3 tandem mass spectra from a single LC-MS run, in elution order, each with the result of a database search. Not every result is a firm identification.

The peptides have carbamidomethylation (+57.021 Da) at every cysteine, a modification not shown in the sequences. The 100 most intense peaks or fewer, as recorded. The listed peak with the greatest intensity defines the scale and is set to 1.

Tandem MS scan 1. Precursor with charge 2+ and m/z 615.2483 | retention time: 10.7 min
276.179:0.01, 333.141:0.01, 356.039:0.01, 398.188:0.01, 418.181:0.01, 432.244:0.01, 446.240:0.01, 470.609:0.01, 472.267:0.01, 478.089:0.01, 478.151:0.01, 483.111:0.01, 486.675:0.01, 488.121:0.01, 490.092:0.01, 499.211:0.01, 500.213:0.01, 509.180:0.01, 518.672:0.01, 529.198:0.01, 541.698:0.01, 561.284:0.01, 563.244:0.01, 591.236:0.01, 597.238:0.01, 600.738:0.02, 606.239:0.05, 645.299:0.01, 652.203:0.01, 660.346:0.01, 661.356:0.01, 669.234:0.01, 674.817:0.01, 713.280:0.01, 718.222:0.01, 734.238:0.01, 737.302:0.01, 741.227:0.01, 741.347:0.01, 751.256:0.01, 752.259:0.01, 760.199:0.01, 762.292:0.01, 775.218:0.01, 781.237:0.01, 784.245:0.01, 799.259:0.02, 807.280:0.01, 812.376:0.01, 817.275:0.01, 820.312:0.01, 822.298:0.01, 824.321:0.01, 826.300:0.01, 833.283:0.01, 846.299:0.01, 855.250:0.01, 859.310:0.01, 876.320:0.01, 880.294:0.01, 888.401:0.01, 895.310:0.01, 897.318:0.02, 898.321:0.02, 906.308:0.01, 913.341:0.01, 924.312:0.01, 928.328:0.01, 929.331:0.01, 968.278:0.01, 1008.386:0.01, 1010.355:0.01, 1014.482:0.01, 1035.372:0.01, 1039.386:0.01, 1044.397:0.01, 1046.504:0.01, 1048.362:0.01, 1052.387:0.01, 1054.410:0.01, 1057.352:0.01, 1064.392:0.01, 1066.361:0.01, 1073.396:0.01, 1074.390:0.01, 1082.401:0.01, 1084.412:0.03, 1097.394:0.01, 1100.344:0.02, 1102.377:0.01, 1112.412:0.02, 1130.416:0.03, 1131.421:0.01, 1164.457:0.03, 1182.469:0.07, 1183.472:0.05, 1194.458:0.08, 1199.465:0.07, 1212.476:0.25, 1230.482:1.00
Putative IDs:
* VGGSSEVEVGEK with an iron(III) ion in place of three protons (+52.911 Da); the site is not settled (toss-up)
Ion assignments: parent-H2O 2+ = 606.239, y11 = 1130.416, y11-H2O = 1112.412, b9 = 897.318, b9 M+1 = 898.321, y10 = 1073.396, y5 = 561.284, y6 = 660.346, y11 M+1 = 1131.421, y4 = 432.244, y10 M+1 = 1074.390

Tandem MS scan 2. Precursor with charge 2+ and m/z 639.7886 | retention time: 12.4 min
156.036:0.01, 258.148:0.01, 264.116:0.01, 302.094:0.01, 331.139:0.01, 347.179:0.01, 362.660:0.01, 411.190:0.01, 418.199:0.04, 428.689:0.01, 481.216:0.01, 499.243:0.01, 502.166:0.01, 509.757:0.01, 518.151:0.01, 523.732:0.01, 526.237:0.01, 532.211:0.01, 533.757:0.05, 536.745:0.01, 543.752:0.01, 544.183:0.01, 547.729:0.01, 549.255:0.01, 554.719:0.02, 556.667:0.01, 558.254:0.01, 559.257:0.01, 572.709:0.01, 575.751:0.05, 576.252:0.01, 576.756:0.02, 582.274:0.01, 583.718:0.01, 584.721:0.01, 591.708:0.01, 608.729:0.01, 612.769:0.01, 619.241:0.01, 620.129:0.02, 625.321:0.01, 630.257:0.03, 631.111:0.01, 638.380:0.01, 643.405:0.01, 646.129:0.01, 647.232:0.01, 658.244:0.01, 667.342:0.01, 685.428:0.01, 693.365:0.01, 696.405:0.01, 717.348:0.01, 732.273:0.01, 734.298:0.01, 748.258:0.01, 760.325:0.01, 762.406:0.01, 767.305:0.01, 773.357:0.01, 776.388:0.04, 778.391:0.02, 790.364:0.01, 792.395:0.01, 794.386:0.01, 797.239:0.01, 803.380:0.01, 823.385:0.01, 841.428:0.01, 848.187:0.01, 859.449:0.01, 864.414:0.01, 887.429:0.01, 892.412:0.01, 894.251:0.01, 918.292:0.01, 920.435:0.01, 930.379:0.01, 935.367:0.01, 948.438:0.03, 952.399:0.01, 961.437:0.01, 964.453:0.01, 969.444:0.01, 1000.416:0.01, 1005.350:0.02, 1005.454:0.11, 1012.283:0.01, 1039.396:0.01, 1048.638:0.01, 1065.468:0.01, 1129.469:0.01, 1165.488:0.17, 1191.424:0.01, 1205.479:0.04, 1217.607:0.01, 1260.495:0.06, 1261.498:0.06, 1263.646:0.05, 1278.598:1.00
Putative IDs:
* ICGGDGSLTGADR (very likely)
Modified residues: only the fixed ones | Calculated monoisotopic mass: 1277.5670 Da | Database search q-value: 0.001
Ion assignments: y12 = 1165.488, y11 = 1005.454, y8 = 776.388, y4 = 418.199, y10 = 948.438, b3 = 331.139, b8 = 760.325

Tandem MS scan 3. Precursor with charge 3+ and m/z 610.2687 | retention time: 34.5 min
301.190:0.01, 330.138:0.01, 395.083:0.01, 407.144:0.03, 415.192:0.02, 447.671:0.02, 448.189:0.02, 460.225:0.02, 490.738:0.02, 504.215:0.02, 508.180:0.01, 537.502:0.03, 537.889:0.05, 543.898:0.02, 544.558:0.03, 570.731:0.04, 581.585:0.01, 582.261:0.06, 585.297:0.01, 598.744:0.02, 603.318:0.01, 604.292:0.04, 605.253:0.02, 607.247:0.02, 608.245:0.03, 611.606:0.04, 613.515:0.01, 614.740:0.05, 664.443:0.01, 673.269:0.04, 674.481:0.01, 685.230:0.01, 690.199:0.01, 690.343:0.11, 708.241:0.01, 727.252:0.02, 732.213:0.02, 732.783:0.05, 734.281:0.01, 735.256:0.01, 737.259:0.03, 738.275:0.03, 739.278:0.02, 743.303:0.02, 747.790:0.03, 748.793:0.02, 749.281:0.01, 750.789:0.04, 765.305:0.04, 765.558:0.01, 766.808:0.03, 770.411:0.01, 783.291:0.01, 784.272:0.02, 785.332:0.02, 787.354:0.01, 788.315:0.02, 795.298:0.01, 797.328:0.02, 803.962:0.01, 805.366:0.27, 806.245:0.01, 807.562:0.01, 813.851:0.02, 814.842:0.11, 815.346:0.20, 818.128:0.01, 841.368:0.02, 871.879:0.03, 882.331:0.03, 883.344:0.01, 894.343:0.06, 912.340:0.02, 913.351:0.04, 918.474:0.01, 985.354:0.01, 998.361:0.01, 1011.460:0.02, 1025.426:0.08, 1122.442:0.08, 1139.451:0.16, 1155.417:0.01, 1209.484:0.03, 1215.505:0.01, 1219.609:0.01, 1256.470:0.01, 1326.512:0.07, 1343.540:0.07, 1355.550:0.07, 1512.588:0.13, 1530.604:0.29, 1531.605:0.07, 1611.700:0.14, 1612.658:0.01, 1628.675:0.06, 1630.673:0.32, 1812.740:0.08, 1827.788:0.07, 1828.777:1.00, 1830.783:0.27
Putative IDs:
* SLVWEGSVLDSEEGIR + an iron(III) ion in place of three protons (+52.911 Da) (site open) (toss-up)
Ion assignments: y7 = 805.366, y14 2+ M+1 = 815.346, b10 = 1139.451, y13-NH3 = 1512.588, y14 2+ = 814.842, y6 = 690.343, y12 = 1343.540, b12 = 1355.550, y12-NH3 = 1326.512, y14 = 1628.675, y13 2+ = 765.305, y5-H2O = 585.297, y7-H2O = 787.354, y5 = 603.318

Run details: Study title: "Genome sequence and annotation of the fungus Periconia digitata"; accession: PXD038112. The sample was taken from Periconia digitata. Sample conditions: strain: Y3 (CNCM I-4278); material: mycelium. Proteolysis: trypsin. These spectra were measured on timsTOF Pro.